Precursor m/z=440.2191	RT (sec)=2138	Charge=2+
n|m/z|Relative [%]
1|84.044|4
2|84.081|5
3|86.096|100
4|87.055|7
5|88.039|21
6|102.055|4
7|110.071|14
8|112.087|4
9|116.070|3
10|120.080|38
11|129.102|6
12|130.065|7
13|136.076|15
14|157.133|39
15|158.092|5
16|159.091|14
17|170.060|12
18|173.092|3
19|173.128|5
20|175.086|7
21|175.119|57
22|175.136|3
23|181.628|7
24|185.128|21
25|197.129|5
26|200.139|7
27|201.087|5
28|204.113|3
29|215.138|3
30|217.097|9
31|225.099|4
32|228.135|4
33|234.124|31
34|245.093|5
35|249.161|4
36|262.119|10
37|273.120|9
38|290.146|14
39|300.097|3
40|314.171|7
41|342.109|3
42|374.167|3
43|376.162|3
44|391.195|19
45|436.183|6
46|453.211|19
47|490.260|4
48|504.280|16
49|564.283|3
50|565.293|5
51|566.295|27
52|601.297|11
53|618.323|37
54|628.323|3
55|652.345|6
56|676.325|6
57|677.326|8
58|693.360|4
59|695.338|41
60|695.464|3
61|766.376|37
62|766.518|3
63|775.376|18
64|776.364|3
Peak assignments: 175.119 -> y1, 290.146 -> y2, 391.195 -> y3, 504.280 -> y4, 618.323 -> y5, 262.119 -> b2, 376.162 -> b3, 158.092 -> y1-NH3, 273.120 -> y2-NH3, 374.167 -> y3-NH3, 601.297 -> y5-NH3, 245.093 -> b2-NH3, 87.055 -> a1, 234.124 -> a2, 197.129 -> int. IT-H2O, 200.139 -> int. NI-CO, 215.138 -> int. IT, 228.135 -> int. NI, 86.096 -> immonium L/I, 88.039 -> immonium D, 112.087 -> immonium R-NH3, 120.080 -> immonium F
Assignment: NFNITDR
Assignment confidence: very strong, 99%
Calculated monoisotopic mass: 878.4246 Da
Neutral mass: 878.424 Da
Order not shown by the fragments: N1-F2

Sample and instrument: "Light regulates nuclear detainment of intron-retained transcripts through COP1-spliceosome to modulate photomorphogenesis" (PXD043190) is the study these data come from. Taxon: Arabidopsis thaliana. Sample details: genotype: DCS3 overexpression (HA tag); treatment: immunoprecipitation bait DCS3 (HA tag). The peptides result from digestion with trypsin. Acquisition details: instrument Orbitrap Fusion, fragmentation HCD.